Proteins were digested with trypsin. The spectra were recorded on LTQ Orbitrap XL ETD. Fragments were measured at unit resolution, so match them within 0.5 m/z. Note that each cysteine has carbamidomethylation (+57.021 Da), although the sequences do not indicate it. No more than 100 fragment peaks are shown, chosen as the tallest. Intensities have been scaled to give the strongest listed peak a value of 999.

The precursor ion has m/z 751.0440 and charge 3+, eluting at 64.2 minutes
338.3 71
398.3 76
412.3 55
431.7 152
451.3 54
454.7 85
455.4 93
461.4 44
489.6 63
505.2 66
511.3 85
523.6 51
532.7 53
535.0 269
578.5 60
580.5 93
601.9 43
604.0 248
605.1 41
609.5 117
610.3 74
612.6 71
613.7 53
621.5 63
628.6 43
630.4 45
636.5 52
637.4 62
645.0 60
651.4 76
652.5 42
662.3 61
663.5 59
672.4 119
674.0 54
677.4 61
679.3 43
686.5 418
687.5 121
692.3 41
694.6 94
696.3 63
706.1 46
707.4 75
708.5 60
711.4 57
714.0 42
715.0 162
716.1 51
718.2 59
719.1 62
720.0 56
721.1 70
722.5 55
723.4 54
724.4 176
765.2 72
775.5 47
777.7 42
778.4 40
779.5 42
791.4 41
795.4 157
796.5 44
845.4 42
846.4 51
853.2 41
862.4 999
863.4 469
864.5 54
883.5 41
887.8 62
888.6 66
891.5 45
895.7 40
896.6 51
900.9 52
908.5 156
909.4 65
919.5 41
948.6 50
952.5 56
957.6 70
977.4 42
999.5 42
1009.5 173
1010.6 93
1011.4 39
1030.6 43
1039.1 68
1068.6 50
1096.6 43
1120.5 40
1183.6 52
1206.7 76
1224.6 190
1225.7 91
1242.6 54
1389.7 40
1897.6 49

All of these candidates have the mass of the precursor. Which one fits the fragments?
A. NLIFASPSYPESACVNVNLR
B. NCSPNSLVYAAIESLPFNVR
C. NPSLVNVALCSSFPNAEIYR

C, i.e. NPSLVNVALCSSFPNAEIYR. How many b and y ions does each candidate match? 3 for A, 4 for B and 21 for C.

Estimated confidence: high, 99%
Peaks accounted for: y(2) 338.3 | y(3) 451.3 | y(4) 580.5 | y(5) 651.4 | y(7) 862.4 | y(7)^2 431.7 | y(8) 1009.5 | y(8)^2 505.2 | y(9) 1096.6 | y(10) 1183.6 | y(11)^2 672.4 | b(4) 412.3 | b(5) 511.3 | b(7) 724.4 | b(8) 795.4 | b(9) 908.5 | b(10) 1068.6 | b(10)^2 535.0 | b(11)^2 578.5 | b(12) 1242.6 | b(13) 1389.7 | b(18)^2 957.6 | b(19)^2 1039.1 | b(8)-17 778.4 | b(9)-17 891.5 | b(12)-18 1224.6 | b(13)-18^2 686.5 | y(5) iso1 652.5 | b(8) iso1 796.5 | y(7) iso1 863.4 | b(9) iso1 909.4 | y(8) iso1 1010.6 | b(12)-18 iso1 1225.7